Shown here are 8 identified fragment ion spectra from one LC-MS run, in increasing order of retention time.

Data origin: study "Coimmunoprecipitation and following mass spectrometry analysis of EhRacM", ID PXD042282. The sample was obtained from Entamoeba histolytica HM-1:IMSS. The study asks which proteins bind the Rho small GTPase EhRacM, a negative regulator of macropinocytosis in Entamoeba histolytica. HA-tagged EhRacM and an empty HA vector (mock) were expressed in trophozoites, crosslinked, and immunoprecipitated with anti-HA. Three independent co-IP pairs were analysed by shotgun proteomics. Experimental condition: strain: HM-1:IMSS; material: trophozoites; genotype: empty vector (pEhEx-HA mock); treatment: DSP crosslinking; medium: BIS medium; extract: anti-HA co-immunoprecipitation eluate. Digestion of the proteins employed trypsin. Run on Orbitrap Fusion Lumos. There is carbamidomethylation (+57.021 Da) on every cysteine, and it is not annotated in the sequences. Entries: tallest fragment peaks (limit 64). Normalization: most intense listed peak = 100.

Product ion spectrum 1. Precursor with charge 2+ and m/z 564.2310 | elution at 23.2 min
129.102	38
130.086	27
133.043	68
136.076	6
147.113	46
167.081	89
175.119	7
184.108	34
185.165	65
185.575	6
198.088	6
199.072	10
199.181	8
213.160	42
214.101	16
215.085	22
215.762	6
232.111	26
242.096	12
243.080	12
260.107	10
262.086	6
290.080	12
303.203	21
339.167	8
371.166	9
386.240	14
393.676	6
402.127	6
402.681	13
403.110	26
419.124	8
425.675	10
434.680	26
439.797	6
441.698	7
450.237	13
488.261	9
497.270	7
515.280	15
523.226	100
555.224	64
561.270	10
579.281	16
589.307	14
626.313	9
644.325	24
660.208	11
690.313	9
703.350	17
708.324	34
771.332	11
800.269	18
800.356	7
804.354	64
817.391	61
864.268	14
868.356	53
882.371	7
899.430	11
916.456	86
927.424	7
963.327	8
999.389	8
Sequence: QMCEEM[Oxidation]GVK
How sure: very high
Marked peaks: 129.102 -> y1-H2O; 130.086 -> y1-NH3; 133.043 -> imm C(cam); 147.113 -> y1; 232.111 -> a2; 242.096 -> b2-H2O; 243.080 -> b2-NH3; 260.107 -> b2; 303.203 -> y3; 386.240 -> y4-CH4SO; 402.127 -> b3-H2O; 402.681 -> y7-CH4SO++; 403.110 -> b3-NH3; 419.124 -> int. CEE; 425.675 -> y7-H2O++; 434.680 -> y7++; 450.237 -> y4; 515.280 -> y5-CH4SO; 555.224 -> parent-H2O++; 561.270 -> y5-H2O; 579.281 -> y5; 644.325 -> y6-CH4SO; 660.208 -> b5-H2O; 690.313 -> y6-H2O; 708.324 -> y6; 804.354 -> y7-CH4SO; 864.268 -> b7-H2O; 868.356 -> y7; 999.389 -> y8
Likely also present: VIVNNTQQGR, 2+, precursor 564.81. Ions: 175.119 -> y1; 213.160 -> b2; 488.261 -> y4; 589.307 -> y5; 703.350 -> y6; 817.391 -> y7; 916.456 -> y8

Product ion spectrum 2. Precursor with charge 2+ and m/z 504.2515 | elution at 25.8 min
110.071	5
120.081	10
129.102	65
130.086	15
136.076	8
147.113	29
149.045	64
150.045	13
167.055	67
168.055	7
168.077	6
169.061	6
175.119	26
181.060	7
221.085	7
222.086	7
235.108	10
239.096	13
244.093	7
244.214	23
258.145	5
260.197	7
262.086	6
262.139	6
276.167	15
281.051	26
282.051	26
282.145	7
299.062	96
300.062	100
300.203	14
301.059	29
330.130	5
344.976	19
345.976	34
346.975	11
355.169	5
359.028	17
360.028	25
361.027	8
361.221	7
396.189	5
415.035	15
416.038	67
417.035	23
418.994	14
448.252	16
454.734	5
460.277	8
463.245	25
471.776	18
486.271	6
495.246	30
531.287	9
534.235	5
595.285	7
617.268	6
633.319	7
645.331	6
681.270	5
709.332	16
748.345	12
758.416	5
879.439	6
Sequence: QGLNM[Oxidation]SSVR
How sure: high
Marked peaks: 168.077 -> b2-H2O; 169.061 -> b2-NH3; 175.119 -> y1; 282.145 -> b3-NH3; 355.169 -> y6++; 361.221 -> y3; 396.189 -> b4-NH3; 448.252 -> y4; 495.246 -> parent-H2O++; 531.287 -> y5-CH4SO; 595.285 -> y5; 645.331 -> y6-CH4SO; 709.332 -> y6; 758.416 -> y7-CH4SO; 879.439 -> y8

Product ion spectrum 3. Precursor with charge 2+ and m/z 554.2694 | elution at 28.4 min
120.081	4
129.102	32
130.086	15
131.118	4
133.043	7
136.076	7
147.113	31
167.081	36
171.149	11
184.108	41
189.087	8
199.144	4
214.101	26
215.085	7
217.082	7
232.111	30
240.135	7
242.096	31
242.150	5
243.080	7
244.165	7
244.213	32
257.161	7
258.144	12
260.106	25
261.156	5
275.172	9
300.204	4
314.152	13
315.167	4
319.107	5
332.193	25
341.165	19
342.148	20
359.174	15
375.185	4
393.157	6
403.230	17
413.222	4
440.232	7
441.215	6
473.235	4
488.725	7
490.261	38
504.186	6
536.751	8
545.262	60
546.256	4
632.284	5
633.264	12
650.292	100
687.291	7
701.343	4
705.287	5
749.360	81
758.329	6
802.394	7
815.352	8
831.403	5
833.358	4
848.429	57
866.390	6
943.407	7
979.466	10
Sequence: QMVVCSAGQK
How sure: very high
Marked peaks: 129.102 -> y1-H2O; 130.086 -> y1-NH3; 133.043 -> imm C(cam); 147.113 -> y1; 171.149 -> int. VV-CO; 199.144 -> int. VV; 232.111 -> a2; 242.096 -> b2-H2O; 243.080 -> b2-NH3; 257.161 -> y2-H2O; 258.144 -> y2-NH3; 260.106 -> b2; 275.172 -> y2; 315.167 -> y3-NH3; 319.107 -> int. CSA; 332.193 -> y3; 341.165 -> b3-H2O; 342.148 -> b3-NH3; 359.174 -> b3; 375.185 -> y7++; 403.230 -> y4; 440.232 -> b4-H2O; 441.215 -> b4-NH3; 473.235 -> y5-NH3; 490.261 -> y5; 545.262 -> parent-H2O++; 632.284 -> y6-H2O; 633.264 -> y6-NH3; 650.292 -> y6; 687.291 -> b6-H2O; 749.360 -> y7; 758.329 -> b7-H2O; 815.352 -> b8-H2O; 831.403 -> y8-NH3; 833.358 -> b8; 848.429 -> y8; 943.407 -> b9-H2O; 979.466 -> y9

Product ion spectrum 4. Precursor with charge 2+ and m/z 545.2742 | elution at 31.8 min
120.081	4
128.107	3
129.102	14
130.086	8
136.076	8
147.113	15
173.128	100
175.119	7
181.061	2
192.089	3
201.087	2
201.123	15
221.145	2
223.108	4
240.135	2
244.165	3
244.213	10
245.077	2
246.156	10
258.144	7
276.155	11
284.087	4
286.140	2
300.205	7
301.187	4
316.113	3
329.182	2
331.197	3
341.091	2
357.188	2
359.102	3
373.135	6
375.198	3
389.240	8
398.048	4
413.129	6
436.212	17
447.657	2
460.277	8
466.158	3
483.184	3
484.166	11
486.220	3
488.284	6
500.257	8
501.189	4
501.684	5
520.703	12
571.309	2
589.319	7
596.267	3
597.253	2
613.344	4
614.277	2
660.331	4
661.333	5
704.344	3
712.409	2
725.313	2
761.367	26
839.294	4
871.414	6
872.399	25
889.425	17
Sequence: SIQGDEAIEK
How sure: very high
Marked peaks: 129.102 -> y1-H2O; 130.086 -> y1-NH3; 147.113 -> y1; 173.128 -> a2; 201.087 -> int. EA; 201.123 -> b2; 245.077 -> int. DE; 258.144 -> y2-H2O; 276.155 -> y2; 301.187 -> a3; 316.113 -> int. DEA; 329.182 -> b3; 373.135 -> int. GDEA; 389.240 -> y3; 436.212 -> y8-H2O++; 460.277 -> y4; 571.309 -> y5-H2O; 589.319 -> y5; 704.344 -> y6; 761.367 -> y7; 871.414 -> y8-H2O; 872.399 -> y8-NH3; 889.425 -> y8

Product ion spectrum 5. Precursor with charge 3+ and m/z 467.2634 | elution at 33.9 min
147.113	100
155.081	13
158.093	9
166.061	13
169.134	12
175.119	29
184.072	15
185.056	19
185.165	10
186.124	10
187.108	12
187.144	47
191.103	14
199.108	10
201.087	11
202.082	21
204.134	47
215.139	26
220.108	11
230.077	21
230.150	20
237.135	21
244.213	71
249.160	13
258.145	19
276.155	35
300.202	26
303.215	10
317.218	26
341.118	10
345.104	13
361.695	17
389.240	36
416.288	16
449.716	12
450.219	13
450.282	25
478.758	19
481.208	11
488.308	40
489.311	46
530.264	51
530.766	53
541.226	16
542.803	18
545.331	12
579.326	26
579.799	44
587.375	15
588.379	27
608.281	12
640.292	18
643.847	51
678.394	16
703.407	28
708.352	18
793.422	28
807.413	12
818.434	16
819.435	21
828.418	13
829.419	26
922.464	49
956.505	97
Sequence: LTTKPENAEVIGK
How sure: very high
Marked peaks: 147.113 -> y1; 186.124 -> y2-H2O; 187.108 -> y2-NH3; 187.144 -> a2; 204.134 -> y2; 215.139 -> b2; 317.218 -> y3; 416.288 -> y4; 478.758 -> y9++; 541.226 -> int. PENAE; 542.803 -> y10++; 545.331 -> y5; 640.292 -> int. PENAEV; 643.847 -> y12++; 956.505 -> y9
Likely also present: NDDVVLEK, 2+, precursor 466.24. Ions: 230.077 -> b2; 276.155 -> y2; 345.104 -> b3; 389.240 -> y3; 488.308 -> y4; 587.375 -> y5

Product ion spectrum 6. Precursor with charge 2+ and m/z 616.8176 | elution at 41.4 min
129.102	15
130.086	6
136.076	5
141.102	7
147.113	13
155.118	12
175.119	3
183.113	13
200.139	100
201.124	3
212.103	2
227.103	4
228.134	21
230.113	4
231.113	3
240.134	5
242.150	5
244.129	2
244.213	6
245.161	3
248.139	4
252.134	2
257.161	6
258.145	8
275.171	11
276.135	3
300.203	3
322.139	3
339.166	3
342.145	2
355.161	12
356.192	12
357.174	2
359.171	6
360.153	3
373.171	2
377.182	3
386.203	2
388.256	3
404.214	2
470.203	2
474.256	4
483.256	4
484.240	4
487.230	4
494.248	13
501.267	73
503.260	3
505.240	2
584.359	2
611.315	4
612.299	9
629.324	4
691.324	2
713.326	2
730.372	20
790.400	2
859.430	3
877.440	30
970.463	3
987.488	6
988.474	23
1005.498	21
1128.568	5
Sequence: NIQFTQPEQK
How sure: very high
Marked peaks: 129.102 -> y1-H2O; 130.086 -> y1-NH3; 147.113 -> y1; 200.139 -> a2; 212.103 -> int. TQ-H2O; 227.103 -> int. PE; 228.134 -> b2; 230.113 -> int. TQ; 242.150 -> int. IQ; 248.139 -> int. QF-CO; 257.161 -> y2-H2O; 258.145 -> y2-NH3; 275.171 -> y2; 276.135 -> int. QF; 339.166 -> b3-NH3; 355.161 -> int. QPE; 356.192 -> b3; 357.174 -> y6-NH3++; 359.171 -> int. QFT-H2O; 377.182 -> int. QFT; 386.203 -> y3-H2O; 404.214 -> y3; 483.256 -> y4-H2O; 484.240 -> y4-NH3; 494.248 -> y8-H2O++; 501.267 -> y4; 503.260 -> b4; 505.240 -> int. QFTQ; 611.315 -> y5-H2O; 612.299 -> y5-NH3; 629.324 -> y5; 730.372 -> y6; 859.430 -> y7-H2O; 877.440 -> y7; 987.488 -> y8-H2O; 988.474 -> y8-NH3; 1005.498 -> y8

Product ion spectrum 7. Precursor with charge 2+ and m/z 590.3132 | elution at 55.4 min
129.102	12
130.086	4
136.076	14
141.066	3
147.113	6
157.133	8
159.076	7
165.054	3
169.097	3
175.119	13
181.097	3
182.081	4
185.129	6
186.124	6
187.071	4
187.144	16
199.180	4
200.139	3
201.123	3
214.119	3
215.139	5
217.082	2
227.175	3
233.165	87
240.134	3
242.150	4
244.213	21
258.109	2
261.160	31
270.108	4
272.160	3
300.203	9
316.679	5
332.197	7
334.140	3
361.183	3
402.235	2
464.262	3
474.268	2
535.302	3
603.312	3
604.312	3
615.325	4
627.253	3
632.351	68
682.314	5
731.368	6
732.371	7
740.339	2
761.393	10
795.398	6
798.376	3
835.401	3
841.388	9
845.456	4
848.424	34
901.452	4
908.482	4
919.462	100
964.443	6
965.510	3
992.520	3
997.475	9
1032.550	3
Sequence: FIASEPAAFAR
How sure: very high
Marked peaks: 141.066 -> int. AS-H2O; 157.133 -> int. IA-CO; 159.076 -> int. AS; 169.097 -> int. PA; 175.119 -> y1; 185.129 -> int. IA; 217.082 -> int. SE; 233.165 -> a2; 240.134 -> int. PAA; 261.160 -> b2; 272.160 -> int. IAS; 316.679 -> y6++; 332.197 -> b3; 464.262 -> y4; 535.302 -> y5; 615.325 -> y6-NH3; 632.351 -> y6; 761.393 -> y7; 848.424 -> y8; 901.452 -> y9-H2O; 919.462 -> y9; 1032.550 -> y10

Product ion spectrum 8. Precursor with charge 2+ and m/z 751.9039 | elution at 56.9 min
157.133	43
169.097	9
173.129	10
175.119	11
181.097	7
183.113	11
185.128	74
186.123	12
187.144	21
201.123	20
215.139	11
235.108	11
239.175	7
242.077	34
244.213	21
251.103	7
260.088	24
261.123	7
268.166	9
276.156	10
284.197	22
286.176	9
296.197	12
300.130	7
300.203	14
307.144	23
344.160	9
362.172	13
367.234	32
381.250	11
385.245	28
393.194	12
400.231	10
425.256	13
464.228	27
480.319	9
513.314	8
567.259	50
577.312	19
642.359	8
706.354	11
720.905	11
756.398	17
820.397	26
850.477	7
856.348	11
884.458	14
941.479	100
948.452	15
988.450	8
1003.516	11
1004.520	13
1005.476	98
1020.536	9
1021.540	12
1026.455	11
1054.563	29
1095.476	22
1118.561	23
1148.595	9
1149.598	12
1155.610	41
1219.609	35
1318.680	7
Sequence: ALVTLGQNEIAAM[Oxidation]R
How sure: very high
Marked peaks: 157.133 -> a2; 175.119 -> y1; 185.128 -> b2; 284.197 -> b3; 300.130 -> int. GQN; 367.234 -> b4-H2O; 385.245 -> b4; 393.194 -> y3; 400.231 -> y4-CH4SO; 464.228 -> y4; 480.319 -> b5-H2O; 513.314 -> y5-CH4SO; 577.312 -> y5; 642.359 -> y6-CH4SO; 706.354 -> y6; 756.398 -> y7-CH4SO; 820.397 -> y7; 884.458 -> y8-CH4SO; 941.479 -> y9-CH4SO; 948.452 -> y8; 988.450 -> y9-NH3; 1005.476 -> y9; 1054.563 -> y10-CH4SO; 1118.561 -> y10; 1155.610 -> y11-CH4SO; 1219.609 -> y11; 1318.680 -> y12